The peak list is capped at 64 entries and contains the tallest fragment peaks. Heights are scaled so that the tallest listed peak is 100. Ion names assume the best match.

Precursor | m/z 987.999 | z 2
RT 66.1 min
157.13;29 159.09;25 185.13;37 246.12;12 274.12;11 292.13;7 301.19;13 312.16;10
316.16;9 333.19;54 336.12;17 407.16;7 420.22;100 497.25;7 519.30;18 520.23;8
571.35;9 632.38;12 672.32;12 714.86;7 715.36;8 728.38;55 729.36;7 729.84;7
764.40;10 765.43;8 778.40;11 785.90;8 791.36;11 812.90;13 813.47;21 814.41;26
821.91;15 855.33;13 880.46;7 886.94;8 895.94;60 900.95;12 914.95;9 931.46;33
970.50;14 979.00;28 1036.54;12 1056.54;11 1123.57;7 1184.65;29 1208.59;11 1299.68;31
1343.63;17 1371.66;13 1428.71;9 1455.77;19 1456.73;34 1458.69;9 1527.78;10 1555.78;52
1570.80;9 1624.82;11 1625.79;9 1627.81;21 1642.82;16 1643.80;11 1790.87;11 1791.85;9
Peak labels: 420.22 [y_3]; 895.94 [y_15^2+]; 728.38 [y_12^2+]; 333.19 [y_2]; 1555.78 [b_14]; 185.13 [b_2]; 931.46 [y_16^2+]; 1299.68 [y_10]; 1184.65 [y_9]; 157.13 [a_2]; 979.00 [precursor-H2O^2+]; 814.41 [y_14^2+]; 159.09 [imm(W)]; 1627.81 [y_14]; 1455.77 [y_12]; 519.30 [y_4]; 336.12 [int YGD]; 1343.63 [b_12]; 1642.82 [b_15]; 821.91 [b_15^2+]; 812.90 [b_15-H2O^2+]; 246.12 [int SW-CO]; 632.38 [y_5]; 672.32 [b_12^2+]; 274.12 [int SW]; 1790.87 [y_15]; 778.40 [b_14^2+]; 791.36 [b_8]; 1056.54 [y_8]; 1624.82 [b_15-H2O]; 1527.78 [a_14]; 316.16 [y_2-NH3]; 1570.80 [y_13]; 914.95 [b_16^2+]; 1625.79 [b_15-NH3]; 785.90 [y_13^2+]; 886.94 [y_15-H2O^2+]; 292.13 [int AYG]; 407.16 [int AYGD]
Match: IAYGDGVDKH[+57.0215]TELVSWK
Match confidence: tentative
Not ruled out: IAYGDGVDKHTE[+57.0215]LVSWK (speculative); IAYGDGVDK[+57.0215]HTELVSWK (speculative)
Localization is not certain.

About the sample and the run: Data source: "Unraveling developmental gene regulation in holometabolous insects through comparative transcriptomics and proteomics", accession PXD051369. Organism(s): Bombyx mori. Sample conditions: material: whole animal; time: egg, freshly laid (white); stage: egg. Proteins were cut into peptides with trypsin. Tandem mass spectra were obtained on Orbitrap Exploris 480 by means of HCD fragmentation.